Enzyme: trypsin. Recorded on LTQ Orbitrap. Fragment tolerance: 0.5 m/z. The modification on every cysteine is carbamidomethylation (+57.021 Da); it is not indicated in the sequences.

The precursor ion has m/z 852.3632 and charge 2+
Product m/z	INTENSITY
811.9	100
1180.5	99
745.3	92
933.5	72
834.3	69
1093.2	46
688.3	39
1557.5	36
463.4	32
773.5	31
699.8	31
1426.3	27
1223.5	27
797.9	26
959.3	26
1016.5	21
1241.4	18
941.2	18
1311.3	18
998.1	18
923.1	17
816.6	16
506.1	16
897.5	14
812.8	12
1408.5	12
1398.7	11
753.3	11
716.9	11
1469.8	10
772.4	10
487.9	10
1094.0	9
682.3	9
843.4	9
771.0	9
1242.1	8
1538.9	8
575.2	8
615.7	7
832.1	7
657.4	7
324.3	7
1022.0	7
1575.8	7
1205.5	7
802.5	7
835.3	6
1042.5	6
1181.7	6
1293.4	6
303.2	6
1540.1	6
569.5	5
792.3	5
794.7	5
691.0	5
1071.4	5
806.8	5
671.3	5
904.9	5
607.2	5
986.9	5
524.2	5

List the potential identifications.
ASFSMSCSTGPQGQMK
ID confidence: 99%
Lower-ranked matches: none

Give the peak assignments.
463.4 = y4, 506.1 = b5-H2O, 524.2 = b5, 671.3 = y6-NH3, 688.3 = y6, 699.8 = y13^2, 745.3 = y7, 753.3 = b7-H2O, 771.0 = b7, 773.5 = y14^2, 843.4 = p-H2O^2, 933.5 = y9, 941.2 = b9-H2O, 959.3 = b9, 1016.5 = b10, 1093.2 = y10, 1180.5 = y11, 1181.7 = y11+i, 1223.5 = b12-H2O, 1241.4 = b12, 1293.4 = y12-H2O, 1311.3 = y12, 1398.7 = y13, 1408.5 = b14-H2O, 1426.3 = b14, 1557.5 = b15

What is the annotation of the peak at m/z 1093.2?
Ion y10 is the peak at m/z 1093.2: the last 10 residues (CSTGPQGQMK), charge 1+.

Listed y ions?
y4, y6, y7, y9, y10, y11, y12, y13 and y14.

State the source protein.
Uncharacterized protein (NCL1_55217, A0A8X6NGN0), residues 75 to 90.

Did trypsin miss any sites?
No missed cleavages.